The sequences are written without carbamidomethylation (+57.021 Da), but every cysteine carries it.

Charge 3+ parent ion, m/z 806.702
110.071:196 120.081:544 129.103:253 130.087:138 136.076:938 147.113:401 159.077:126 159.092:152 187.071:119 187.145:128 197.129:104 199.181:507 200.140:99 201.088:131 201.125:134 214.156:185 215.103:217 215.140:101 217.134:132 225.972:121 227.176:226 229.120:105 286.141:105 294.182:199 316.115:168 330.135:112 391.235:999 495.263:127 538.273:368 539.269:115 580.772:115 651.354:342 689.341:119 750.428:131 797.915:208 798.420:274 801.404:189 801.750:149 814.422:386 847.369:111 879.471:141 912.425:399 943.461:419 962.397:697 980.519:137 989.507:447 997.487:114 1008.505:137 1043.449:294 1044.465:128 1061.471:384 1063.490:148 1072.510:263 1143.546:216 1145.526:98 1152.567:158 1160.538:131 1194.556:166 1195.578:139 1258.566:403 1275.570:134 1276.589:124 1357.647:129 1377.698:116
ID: LLSSDDTDDVVDAEEYLM(ox)PFK (99%)
Modified residues: oxidation on M18
Elemental formula: C105H160N22O41S
Cleavages seen: 14 of 20
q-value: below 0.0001
Neutral mass: 2417.084 Da
Order not fixed by the main ion series: S3-D8
Peaks accounted for: 391.235 -> y3+; 136.076 -> imm(Y); 962.397 -> b9+; 120.081 -> imm(F); 199.181 -> a2+; 943.461 -> y7+; 1258.566 -> y10+; 147.113 -> y1+; 814.422 -> y6+; 1061.471 -> b10+; 538.273 -> y4+; 651.354 -> y5+; 1043.449 -> b10-H2O+; 1072.510 -> y8+; 129.103 -> y1-H2O+; 227.176 -> b2+; 215.103 -> int DV; 1143.546 -> y9+; 294.182 -> y2+; 316.115 -> int DAE; 130.087 -> y1-NH3+; 1008.505 -> y8-CH4SO+; 201.125 -> int LS; 1275.570 -> b12+; 1160.538 -> b11+; 201.088 -> int AE; 1357.647 -> y11+; 159.077 -> int DA-CO; 187.071 -> int DA; 847.369 -> b8+; 286.141 -> int VDA

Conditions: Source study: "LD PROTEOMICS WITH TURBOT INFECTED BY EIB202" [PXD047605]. The sample derives from Scophthalmus maximus. Experimental condition: material: liver lipid droplets; time: 48 hours post-injection; treatment: PBS injection (control). The proteins were cleaved with trypsin. Acquired on Q Exactive HF with HCD.